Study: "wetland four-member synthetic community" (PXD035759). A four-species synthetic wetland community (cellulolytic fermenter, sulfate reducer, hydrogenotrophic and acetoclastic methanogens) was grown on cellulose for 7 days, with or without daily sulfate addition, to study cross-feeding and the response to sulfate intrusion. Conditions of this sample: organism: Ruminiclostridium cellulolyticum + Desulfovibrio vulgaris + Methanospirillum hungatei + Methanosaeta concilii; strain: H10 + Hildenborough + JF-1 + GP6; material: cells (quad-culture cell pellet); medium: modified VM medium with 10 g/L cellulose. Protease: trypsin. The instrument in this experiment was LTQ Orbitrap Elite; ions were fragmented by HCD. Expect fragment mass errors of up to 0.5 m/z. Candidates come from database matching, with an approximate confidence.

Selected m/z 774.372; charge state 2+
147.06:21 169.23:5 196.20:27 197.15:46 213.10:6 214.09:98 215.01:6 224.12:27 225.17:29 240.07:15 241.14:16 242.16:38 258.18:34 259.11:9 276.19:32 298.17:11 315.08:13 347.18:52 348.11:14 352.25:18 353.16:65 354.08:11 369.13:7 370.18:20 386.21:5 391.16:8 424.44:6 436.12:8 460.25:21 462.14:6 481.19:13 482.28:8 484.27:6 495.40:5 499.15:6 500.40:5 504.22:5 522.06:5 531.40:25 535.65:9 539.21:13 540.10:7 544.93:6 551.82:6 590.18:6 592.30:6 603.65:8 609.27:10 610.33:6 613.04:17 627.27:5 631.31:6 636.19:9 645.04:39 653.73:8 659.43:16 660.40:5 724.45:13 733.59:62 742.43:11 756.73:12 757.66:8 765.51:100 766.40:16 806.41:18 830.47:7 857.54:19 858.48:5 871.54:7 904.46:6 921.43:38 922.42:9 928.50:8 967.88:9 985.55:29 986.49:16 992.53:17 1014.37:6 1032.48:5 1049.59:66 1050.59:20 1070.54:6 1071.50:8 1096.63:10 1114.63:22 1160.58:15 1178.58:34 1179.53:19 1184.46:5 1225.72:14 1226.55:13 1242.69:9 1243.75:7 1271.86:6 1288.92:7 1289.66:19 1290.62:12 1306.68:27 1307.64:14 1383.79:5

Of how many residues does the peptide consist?
Residue count: 14.

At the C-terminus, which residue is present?
That is lysine (K).

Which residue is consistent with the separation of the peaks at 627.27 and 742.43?
It works out to 115.16, which fits aspartate (D) (residue mass 115.03).

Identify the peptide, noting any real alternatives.
- QIQEGADM(ox)QALAEK | 99%

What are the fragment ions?
147.06 [y(1)], 214.09 [a(2)], 224.12 [b(2)-H2O], 225.17 [b(2)-NH3], 242.16 [b(2)], 258.18 [y(2)-H2O], 276.19 [y(2)], 347.18 [y(3)], 352.25 [b(3)-H2O], 353.16 [b(3)-NH3], 354.08 [b(3)-NH3 M+1], 370.18 [b(3)], 460.25 [y(4)], 481.19 [b(4)-H2O], 499.15 [b(4)], 531.40 [y(5)], 539.21 [b(5)-NH3], 609.27 [b(6)-H2O], 627.27 [b(6)], 645.04 [y(12)-H2O²⁺], 653.73 [y(12)²⁺], 659.43 [y(6)], 660.40 [y(6) M+1], 742.43 [b(7)], 765.51 [precursor-H2O²⁺], 806.41 [y(7)], 904.46 [y(8)-NH3], 921.43 [y(8)], 922.42 [y(8) M+1], 992.53 [y(9)], 1032.48 [y(10)-NH3], 1049.59 [y(10)], 1050.59 [y(10) M+1], 1070.54 [b(10)-H2O], 1071.50 [b(10)-NH3], 1160.58 [y(11)-H2O], 1178.58 [y(11)], 1179.53 [y(11) M+1], 1184.46 [b(11)-NH3], 1306.68 [y(12)], 1307.64 [y(12) M+1]

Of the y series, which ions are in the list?
y1, y2, y3, y4, y5, y6, y7, y8, y9, y10, y11 and y12.

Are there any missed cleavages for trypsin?
No missed sites.